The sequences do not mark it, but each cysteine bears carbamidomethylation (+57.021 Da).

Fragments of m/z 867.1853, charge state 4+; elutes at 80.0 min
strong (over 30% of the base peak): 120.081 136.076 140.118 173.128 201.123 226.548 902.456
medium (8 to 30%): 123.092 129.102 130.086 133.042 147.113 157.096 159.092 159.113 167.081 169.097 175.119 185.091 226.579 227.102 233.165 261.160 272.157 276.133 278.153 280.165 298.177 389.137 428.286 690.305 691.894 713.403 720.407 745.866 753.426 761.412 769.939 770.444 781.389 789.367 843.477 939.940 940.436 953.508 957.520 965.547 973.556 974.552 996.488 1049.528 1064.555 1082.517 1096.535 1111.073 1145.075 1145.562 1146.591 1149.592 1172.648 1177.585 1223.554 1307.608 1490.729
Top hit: FRCPEVLFQPSLIGMEAPGIHETTYNSIMK (prob. 90%)
Modified residues: only the fixed ones
Formula: C155H241N39O45S3
Theoretical neutral mass: 3464.6931 Da
Precursor mass error: +5.5 ppm
Backbone bonds with an ion: 13 of 29
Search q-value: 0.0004
Taxon: Arabidopsis thaliana
Neutral mass: 3464.712 Da
Order not shown by the fragments: F1-E5, S11-L12, G14-E16, P18-I20, H21-I28
Peak assignments: 147.113 y1 | 278.153 y2 | 1223.554 y10 | 1490.729 y13 | 745.866 y13(2+) | 781.389 y14(2+) | 939.940 y17(2+) | 996.488 y18(2+) | 1096.535 y20(2+) | 1145.075 y21(2+) | 690.305 b5 | 789.367 b6 | 902.456 b7 | 1049.528 b8 | 1177.585 b9 | 129.102 y1-H2O | 130.086 y1-NH3 | 940.436 y8-NH3 | 1149.592 a9 | 280.165 int PSL-H2O | 298.177 int PSL | 120.081 Imm-F | 133.042 Imm-C(cam) | 136.076 Imm-Y

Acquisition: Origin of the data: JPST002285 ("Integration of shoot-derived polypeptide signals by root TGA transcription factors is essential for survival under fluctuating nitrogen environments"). The sample analysed here came from Arabidopsis thaliana. The study asks how root TGA1 and TGA4 transcription factors integrate shoot-derived nitrogen deficiency signals (CEPD1, CEPD2, CEPDL2) and sufficiency signals (GrxS1-S8) to regulate high-affinity nitrate uptake in Arabidopsis. Proteins were digested with trypsin. Measured on Orbitrap Exploris 480 (HCD).